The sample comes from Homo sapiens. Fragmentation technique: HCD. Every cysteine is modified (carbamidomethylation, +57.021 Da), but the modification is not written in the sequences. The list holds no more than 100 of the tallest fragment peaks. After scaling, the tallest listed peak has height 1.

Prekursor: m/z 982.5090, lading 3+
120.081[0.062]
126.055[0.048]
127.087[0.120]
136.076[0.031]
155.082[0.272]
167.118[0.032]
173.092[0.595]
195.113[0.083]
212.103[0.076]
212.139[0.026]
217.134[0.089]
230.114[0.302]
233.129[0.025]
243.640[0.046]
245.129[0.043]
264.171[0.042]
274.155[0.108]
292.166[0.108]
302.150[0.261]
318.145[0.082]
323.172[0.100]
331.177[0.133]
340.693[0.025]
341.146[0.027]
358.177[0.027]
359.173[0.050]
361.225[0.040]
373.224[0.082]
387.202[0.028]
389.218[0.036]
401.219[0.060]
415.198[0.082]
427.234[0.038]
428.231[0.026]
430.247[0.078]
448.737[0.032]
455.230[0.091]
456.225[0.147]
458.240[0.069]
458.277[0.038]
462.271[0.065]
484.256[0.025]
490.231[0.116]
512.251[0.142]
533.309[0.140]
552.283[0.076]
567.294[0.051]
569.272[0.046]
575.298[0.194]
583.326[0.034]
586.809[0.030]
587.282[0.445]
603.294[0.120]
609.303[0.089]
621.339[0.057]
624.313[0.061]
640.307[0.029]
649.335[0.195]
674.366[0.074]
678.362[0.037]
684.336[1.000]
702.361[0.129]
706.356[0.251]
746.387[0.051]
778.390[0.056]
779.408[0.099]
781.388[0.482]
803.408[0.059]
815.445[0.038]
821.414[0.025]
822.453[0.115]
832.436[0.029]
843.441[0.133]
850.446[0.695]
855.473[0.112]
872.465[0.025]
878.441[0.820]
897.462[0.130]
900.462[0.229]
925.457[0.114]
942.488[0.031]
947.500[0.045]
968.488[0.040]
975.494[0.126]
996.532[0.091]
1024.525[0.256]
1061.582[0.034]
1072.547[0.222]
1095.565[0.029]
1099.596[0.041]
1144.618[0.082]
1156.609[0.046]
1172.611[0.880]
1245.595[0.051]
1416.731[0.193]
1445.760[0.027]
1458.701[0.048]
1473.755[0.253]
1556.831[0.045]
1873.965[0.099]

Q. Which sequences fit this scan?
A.
1. GPYPPGPLAPPQPFGPGFVPPPPPPPYGPG (99%)

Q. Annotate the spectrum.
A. {"684.336": "y7", "1172.611": "b12", "878.441": "y9", "850.446": "b9", "173.092": "y2", "781.388": "y8", "587.282": "y6", "230.114": "y3", "155.082": "b2", "302.150": "PFG internal", "1473.755": "b15", "1072.547": "y11", "649.335": "PPPPPY internal", "1416.731": "b14", "456.225": "PFGPG internal", "512.251": "b5", "533.309": "PPGPLA internal", "975.494": "y10", "127.087": "a2", "603.294": "PFGPGF internal", "490.231": "y5", "822.453": "a9", "292.166": "PPP internal", "323.172": "PPQ internal", "779.408": "b8", "1873.965": "b19", "455.230": "PYPP internal", "609.303": "PYPPGP internal", "217.134": "PF-CO internal", "195.113": "PP internal", "415.198": "b4", "318.145": "b3", "1144.618": "a12", "212.103": "y3-H2O", "552.283": "PPPPY internal", "462.271": "PPGPL internal", "120.081": "imm F", "624.313": "PPQPFG internal", "401.219": "PGFV internal", "567.294": "PPQPF internal", "359.173": "FGPG internal", "569.272": "b6", "947.500": "b10", "245.129": "PF internal", "389.218": "PPPP internal", "583.326": "PPPPPP internal", "167.118": "PP-CO internal", "136.076": "imm Y", "832.436": "b9-H2O", "387.202": "a4", "358.177": "PYP internal", "1445.760": "a15", "484.256": "a5"}
Probable second peptide in the scan: EQTFGGVNYFFDVEVGR (2+), giving y7 821.414, y8 968.488, y10 1245.595, y13 1458.701